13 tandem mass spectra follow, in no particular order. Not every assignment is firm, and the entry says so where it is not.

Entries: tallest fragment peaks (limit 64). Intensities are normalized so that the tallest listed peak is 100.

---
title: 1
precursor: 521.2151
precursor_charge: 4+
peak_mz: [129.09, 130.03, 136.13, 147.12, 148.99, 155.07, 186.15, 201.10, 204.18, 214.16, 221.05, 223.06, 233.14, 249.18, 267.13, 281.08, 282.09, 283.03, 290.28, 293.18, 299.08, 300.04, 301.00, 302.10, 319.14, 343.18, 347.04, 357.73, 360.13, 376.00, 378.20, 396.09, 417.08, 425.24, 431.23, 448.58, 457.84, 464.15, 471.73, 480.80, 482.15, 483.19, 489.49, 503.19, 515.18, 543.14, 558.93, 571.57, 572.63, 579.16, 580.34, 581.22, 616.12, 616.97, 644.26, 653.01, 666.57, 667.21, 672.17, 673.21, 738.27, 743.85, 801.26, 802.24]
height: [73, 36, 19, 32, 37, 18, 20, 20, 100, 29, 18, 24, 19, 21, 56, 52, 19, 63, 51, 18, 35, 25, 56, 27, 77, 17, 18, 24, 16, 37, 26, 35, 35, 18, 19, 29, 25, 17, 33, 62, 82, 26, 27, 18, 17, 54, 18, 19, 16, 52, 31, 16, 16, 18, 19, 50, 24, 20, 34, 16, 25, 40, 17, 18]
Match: no peptide assigned

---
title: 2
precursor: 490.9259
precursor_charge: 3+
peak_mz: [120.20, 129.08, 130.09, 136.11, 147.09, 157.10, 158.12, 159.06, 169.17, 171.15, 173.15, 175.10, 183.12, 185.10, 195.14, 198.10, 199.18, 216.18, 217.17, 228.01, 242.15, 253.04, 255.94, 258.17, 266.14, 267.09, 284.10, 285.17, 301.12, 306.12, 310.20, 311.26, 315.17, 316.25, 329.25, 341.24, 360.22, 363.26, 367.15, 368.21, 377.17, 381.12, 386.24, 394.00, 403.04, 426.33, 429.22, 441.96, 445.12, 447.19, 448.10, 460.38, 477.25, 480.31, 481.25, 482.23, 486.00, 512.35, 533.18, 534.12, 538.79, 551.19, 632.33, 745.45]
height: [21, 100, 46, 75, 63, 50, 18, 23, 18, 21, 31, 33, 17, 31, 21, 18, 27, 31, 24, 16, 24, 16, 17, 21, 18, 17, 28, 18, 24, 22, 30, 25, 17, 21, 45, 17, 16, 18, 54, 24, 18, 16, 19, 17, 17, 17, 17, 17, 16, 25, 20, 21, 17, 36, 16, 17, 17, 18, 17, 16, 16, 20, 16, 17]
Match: no peptide assigned

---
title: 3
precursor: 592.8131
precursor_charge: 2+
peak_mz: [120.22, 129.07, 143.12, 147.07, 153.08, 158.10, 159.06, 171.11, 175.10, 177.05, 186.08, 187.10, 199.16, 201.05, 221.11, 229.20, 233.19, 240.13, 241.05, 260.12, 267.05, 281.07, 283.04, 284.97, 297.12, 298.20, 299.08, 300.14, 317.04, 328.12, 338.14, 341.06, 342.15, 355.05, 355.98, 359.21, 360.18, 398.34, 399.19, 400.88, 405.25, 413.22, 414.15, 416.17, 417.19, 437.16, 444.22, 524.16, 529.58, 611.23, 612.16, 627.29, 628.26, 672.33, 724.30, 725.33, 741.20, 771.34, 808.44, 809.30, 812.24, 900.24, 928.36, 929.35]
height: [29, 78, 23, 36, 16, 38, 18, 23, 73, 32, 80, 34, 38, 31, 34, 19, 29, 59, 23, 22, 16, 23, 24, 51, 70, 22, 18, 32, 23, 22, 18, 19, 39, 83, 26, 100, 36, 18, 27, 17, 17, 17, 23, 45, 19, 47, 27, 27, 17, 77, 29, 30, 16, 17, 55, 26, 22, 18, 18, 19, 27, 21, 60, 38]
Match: no peptide assigned

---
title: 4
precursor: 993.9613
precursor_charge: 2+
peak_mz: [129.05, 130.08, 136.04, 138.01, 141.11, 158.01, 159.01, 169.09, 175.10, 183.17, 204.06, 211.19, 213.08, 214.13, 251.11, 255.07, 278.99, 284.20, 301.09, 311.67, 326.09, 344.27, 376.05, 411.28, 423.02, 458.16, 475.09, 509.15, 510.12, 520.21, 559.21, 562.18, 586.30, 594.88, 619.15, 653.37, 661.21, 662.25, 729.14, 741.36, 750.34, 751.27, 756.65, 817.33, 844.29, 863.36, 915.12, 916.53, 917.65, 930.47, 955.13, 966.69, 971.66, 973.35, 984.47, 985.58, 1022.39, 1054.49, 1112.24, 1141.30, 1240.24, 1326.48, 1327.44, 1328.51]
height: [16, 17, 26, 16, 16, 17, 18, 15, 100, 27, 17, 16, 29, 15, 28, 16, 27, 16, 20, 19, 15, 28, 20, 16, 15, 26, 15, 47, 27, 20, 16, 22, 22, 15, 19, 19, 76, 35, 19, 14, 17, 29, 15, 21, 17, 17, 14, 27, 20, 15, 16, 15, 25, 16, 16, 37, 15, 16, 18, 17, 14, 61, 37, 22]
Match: unassigned

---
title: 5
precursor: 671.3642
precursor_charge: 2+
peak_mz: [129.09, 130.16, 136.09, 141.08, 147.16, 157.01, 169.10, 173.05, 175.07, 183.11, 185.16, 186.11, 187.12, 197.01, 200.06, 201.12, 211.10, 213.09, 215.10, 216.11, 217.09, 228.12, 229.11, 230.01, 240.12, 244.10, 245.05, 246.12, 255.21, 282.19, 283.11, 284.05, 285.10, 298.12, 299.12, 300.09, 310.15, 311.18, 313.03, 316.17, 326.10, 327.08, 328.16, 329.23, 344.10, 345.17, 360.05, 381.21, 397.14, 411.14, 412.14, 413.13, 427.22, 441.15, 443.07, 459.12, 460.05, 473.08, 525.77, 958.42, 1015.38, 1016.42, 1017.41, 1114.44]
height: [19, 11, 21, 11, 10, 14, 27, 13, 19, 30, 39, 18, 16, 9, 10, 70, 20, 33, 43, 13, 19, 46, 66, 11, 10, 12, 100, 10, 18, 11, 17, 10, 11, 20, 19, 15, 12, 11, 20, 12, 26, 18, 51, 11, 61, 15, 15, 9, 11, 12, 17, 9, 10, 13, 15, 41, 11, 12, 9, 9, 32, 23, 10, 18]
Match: EVVKKM(+15.99)LGIT(+79.97)K
Confidence: 0.75
Other contenders: LNVGGTYFLTTR (confidence 0.05); anything else (confidence 0.20)
Interpreted peaks, assuming the first: 129.09 [y1-H2O]; 147.16 [y1]; 201.12 [a2]; 211.10 [b2-H2O]; 229.11 [b2]; 310.15 [b3-H2O or y2-H2O]; 328.16 [y2 or b3]; 441.15 [y3]; 459.12 [y8-H3PO4^2]

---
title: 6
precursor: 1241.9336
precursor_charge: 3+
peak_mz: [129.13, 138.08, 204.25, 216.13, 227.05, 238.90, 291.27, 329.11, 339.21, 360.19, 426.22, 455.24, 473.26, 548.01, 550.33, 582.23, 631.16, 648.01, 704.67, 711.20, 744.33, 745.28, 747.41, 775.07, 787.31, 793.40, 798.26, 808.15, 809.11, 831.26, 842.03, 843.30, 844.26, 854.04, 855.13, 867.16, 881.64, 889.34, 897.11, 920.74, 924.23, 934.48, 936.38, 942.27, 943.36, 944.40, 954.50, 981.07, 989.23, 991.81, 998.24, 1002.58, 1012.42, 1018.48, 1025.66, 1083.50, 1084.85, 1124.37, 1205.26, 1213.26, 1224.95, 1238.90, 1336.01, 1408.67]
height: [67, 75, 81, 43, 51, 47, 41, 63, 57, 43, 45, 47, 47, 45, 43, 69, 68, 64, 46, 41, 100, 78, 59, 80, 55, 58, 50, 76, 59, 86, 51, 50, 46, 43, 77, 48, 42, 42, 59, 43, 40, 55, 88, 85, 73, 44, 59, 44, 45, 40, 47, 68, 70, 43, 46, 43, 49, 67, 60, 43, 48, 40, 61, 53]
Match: unknown

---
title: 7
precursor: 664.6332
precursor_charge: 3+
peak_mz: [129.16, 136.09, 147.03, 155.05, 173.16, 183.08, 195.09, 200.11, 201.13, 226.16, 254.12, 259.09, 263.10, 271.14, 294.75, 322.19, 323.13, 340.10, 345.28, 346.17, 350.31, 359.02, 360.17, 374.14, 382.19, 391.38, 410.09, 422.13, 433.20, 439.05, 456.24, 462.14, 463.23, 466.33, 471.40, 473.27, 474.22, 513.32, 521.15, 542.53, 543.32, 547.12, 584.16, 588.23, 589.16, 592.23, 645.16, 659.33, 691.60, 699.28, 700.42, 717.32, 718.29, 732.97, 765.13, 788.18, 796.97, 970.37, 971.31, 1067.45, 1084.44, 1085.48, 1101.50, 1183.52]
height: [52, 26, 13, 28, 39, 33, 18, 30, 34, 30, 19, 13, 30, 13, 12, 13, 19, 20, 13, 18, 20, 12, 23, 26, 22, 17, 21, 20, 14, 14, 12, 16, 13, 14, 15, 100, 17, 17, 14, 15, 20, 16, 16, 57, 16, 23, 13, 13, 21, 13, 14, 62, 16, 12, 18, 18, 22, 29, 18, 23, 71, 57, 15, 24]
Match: ANSTS(+79.97)DSMFTETPSPVLK
Confidence: 0.10
Other contenders: RLTGALAGGGSAAGTS(+79.97)ANAT(+79.97)K (confidence 0.10); RLTGALAGGGS(+79.97)AAGT(+79.97)SANATK (confidence 0.10); RLTGALAGGGSAAGT(+79.97)S(+79.97)ANATK (confidence 0.10); anything else (confidence 0.60)
Interpreted peaks, assuming the first: 129.16 [y1-H2O]; 147.03 [y1]; 374.14 [b4]; 456.24 [y4]; 462.14 [b9-H3PO4^2]; 543.32 [y5]; 645.16 [b7-H3PO4]

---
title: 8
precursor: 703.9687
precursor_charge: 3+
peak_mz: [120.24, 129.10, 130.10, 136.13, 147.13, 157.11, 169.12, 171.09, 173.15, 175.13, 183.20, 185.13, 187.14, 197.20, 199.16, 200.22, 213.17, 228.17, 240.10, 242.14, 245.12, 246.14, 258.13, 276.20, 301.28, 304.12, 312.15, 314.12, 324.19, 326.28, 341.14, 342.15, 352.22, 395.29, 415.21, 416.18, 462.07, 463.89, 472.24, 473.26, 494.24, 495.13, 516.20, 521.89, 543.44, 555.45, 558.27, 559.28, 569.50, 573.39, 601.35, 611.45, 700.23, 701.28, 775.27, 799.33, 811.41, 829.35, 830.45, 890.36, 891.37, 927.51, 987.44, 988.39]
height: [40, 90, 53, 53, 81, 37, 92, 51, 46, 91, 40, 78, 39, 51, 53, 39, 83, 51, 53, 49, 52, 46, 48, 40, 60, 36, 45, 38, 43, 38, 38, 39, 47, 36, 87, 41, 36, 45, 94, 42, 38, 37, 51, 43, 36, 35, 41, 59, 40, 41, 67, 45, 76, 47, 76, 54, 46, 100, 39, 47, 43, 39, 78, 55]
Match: ASLS(+79.97)PM(+15.99)DEPVPDSESPVEK
Confidence: 0.85
Other contenders: AS(+79.97)LSPM(+15.99)DEPVPDSESPVEK (confidence 0.10)
Too few site-determining ions to place the modification firmly.
Chemical formula: C85H137N20O38PS | Precursor error: -0.9 ppm | Organism: Mus musculus
Interpreted peaks, assuming the first: 129.10 [y1-H2O]; 147.13 [y1]; 276.20 [y2]; 341.14 [b4-H3PO4]; 472.24 [y4]; 494.24 [y9^2]; 559.28 [y5]; 700.23 [b7-H3PO4]; 775.27 [y7]; 829.35 [b8-H3PO4]; 830.45 [b8-H3PO4 13C]; 890.36 [y8]; 987.44 [y9]; 988.39 [y9 13C]

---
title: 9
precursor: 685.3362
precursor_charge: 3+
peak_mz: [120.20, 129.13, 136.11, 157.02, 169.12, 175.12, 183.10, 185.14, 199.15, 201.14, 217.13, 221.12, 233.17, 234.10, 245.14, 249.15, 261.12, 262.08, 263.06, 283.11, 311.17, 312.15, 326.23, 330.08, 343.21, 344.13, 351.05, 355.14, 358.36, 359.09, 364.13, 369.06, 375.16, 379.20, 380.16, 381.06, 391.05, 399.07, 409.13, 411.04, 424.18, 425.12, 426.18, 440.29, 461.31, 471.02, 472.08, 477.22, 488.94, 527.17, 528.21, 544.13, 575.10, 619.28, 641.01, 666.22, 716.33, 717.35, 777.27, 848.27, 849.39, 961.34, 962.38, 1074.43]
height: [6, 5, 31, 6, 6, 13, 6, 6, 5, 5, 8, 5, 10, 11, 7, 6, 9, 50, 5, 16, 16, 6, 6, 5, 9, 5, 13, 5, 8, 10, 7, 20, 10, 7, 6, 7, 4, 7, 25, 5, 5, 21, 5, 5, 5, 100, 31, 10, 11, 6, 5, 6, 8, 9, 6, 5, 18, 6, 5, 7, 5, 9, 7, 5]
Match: (+42.01)-IKDLET(+79.97)ASLLDNLPFDK
Confidence: 0.65
Other contenders: (+42.01)-IKDLETAS(+79.97)LLDNLPFDK (confidence 0.35)
Too few site-determining ions to place the modification firmly.
Interpreted peaks, assuming the first: 120.20 [imm. F]; 129.13 [y1-H2O]; 262.08 [y2]; 381.06 [b3-H2O]; 391.05 [y3-H2O]; 399.07 [b3]; 409.13 [y3]; 425.12 [y7^2]; 619.28 [y5]; 716.33 [y6-NH3]; 717.35 [y6-NH3 13C]; 961.34 [y8]; 1074.43 [y9]

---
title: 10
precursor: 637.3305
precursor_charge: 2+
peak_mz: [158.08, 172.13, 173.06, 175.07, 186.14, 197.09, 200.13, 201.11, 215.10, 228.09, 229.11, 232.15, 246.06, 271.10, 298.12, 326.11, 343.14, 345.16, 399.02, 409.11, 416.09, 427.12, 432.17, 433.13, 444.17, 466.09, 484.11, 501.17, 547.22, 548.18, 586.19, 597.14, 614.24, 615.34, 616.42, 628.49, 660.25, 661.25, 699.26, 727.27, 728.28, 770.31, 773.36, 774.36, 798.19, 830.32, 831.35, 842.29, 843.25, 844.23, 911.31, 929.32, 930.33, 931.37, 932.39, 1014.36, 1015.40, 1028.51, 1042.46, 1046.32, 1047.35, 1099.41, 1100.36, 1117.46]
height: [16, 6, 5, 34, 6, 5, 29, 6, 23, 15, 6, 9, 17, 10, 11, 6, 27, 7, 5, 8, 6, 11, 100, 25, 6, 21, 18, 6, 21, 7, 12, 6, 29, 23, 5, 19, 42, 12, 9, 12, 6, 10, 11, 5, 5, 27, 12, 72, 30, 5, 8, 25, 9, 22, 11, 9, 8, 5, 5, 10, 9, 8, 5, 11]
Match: no peptide assigned

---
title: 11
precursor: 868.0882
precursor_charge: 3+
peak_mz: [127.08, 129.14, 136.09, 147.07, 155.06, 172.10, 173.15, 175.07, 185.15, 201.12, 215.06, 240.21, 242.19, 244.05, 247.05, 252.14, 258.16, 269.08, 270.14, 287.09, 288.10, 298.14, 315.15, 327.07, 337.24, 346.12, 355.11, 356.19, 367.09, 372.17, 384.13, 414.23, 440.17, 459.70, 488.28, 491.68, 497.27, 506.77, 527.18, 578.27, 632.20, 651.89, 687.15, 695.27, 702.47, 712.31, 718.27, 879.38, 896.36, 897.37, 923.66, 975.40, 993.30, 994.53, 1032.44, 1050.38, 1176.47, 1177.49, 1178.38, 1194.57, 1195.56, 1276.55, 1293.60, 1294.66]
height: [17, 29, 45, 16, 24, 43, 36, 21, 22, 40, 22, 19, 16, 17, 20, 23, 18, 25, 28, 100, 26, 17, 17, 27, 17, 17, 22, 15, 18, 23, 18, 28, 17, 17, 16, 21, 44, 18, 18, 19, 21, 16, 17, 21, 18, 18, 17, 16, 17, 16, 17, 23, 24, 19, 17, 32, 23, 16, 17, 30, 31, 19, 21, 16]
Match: no confident match

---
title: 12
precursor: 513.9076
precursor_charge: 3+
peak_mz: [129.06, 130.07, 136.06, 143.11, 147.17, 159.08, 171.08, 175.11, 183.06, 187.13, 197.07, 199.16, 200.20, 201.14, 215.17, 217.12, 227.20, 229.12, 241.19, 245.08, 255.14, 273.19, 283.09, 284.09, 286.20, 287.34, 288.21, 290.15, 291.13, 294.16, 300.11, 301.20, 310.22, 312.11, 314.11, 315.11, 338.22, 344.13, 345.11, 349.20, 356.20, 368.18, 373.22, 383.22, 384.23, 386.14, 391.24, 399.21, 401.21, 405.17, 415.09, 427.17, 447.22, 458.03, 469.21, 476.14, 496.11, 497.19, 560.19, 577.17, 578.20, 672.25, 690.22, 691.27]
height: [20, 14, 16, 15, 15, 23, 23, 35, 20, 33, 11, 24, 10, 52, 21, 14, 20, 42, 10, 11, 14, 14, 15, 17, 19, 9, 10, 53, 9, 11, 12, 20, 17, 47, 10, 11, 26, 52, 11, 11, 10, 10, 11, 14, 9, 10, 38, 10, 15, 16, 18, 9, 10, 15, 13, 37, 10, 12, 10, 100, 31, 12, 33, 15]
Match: no reliable match

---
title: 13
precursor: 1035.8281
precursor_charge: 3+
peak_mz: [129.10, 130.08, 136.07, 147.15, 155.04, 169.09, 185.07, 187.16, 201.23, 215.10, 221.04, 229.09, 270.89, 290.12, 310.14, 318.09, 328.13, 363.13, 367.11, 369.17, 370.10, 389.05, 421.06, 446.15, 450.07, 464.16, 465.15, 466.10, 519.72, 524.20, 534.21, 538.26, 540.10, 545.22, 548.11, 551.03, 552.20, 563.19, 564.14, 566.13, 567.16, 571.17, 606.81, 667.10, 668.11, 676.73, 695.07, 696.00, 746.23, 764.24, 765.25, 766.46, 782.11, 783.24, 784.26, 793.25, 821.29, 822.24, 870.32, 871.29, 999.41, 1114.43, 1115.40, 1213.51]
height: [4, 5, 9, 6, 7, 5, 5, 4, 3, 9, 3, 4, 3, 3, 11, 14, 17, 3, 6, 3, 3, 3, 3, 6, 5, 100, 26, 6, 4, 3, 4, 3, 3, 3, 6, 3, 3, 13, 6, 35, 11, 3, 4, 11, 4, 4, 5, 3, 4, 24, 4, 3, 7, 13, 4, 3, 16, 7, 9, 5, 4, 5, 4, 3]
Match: not identified

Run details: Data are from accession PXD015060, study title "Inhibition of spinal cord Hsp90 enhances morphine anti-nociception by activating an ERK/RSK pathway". The sample was prepared from Mus musculus. Instrument used: Orbitrap Fusion Lumos. The fragment scans are low resolution (about ±0.5 m/z).